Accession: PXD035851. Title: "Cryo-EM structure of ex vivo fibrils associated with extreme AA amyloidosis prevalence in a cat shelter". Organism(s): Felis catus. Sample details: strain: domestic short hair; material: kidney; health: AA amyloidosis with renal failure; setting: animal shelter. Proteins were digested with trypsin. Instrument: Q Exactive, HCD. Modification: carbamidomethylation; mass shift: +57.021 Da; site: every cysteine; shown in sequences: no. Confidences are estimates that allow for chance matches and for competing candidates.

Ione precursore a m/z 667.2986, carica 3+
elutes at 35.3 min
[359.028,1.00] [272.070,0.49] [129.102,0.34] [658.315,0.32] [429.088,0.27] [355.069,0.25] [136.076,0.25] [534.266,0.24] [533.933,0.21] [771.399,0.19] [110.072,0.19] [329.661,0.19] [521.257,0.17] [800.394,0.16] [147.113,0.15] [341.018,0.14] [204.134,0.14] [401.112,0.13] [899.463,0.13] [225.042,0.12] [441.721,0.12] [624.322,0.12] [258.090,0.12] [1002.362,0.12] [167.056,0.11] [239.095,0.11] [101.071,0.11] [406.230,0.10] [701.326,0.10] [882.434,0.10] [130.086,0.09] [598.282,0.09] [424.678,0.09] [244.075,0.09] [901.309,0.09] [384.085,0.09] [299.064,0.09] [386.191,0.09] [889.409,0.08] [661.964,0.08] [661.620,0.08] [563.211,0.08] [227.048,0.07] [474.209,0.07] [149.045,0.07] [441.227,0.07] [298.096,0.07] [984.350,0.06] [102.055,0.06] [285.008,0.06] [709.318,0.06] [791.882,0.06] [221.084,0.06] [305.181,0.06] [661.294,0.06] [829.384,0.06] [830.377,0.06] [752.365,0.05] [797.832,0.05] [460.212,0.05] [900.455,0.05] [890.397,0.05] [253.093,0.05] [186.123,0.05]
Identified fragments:
y1 +K: 147.113
y2 +G: 204.134
y3 +T: 305.181
y4 +T: 406.230
y5 +D: 521.257
y6 +H: 658.315
y6++: 329.661
y7 +I: 771.399
y8 +Q: 899.463
y14++: 800.394
y14+++: 533.933
b2 +CQ(-17.03): 272.070
b3 +E: 401.112
b7: 901.309
b8 +T: 1002.362
b13++: 797.832
y1-H2O: 129.102
y1-NH3: 130.086
y2-H2O: 186.123
y8-NH3: 882.434
y8-H2O++: 441.227
y8-NH3++: 441.721
y14-NH3++: 791.882
b3-NH3: 384.085
b8-H2O: 984.350
a2: 244.075
precursor-H2O+++: 661.294
precursor-NH3+++: 661.620
int. HD: 253.093
int. PC: 258.090
int. PCKDTV: 701.326
immonium Q: 101.071
immonium E: 102.055
immonium H: 110.072
y14+++ isotope: 534.266
Assignment: CQ(-17.03)EPCKDTVQIHDTTGK
Reliability: 75%